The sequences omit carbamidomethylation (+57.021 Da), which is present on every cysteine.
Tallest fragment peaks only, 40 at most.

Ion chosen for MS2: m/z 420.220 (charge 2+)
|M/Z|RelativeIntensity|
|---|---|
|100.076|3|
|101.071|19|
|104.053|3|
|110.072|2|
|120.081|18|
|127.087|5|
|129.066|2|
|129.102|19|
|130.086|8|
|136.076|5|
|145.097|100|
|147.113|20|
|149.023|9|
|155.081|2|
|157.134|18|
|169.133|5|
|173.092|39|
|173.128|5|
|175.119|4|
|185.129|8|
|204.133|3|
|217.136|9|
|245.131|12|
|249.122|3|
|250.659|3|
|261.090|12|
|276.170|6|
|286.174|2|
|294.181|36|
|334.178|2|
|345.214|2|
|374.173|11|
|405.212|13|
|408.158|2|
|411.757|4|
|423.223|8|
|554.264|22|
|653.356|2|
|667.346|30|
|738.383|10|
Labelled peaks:
* 104.053 = imm(M)
* 120.081 = imm(F)
* 129.102 = y1-H2O+
* 130.086 = y1-NH3+
* 145.097 = a2+
* 147.113 = y1+
* 155.081 = b2-H2O+
* 157.134 = internal AL-CO
* 173.092 = b2+
* 185.129 = internal AL
* 217.136 = internal LM-CO
* 245.131 = internal LM
* 261.090 = internal ME
* 276.170 = y2-H2O+
* 286.174 = b3+
* 294.181 = y2+
* 334.178 = y5++
* 374.173 = internal LME
* 405.212 = y3-H2O+
* 408.158 = internal MEF
* 423.223 = y3+
* 554.264 = y4+
* 667.346 = y5+
* 738.383 = y6+
Hits:
1) TALMEFK, 0.99
Modified residues: none; Share of listed intensity explained: 85%; Bond coverage: 6 of 6; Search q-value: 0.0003; Stretches of unproven order: none

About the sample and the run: The proteins underwent trypsin digestion. The mass spectrometer used was Q Exactive HF, with HCD as the fragmentation method.